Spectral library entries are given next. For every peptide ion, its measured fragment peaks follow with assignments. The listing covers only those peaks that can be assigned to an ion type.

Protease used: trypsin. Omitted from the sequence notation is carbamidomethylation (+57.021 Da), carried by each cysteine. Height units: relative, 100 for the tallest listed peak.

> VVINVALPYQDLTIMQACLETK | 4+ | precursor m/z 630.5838
86.094	100 "imm. L/I"
359.187	19 "y3-H2O"
377.204	17 "y3"
398.239	25 "INVA internal"
426.268	43 "b4"
443.251	15 "DLTI internal"
504.205	70 "PYQD internal"
525.345	31 "b5"
579.348	18 "b6-NH3"
596.376	53 "b6"
617.289	28 "PYQDL internal"
650.318	67 "y5"
709.459	42 "b7"
718.344	19 "PYQDLT internal"
721.351	91 "y6"
832.398	23 "y7-NH3"
849.404	60 "y7"
905.938	19 "y15^2"
962.463	18 "y16^2"
980.453	45 "y8"
1194.576	20 "y10"
1307.669	15 "y11"
Chance of being right: 99%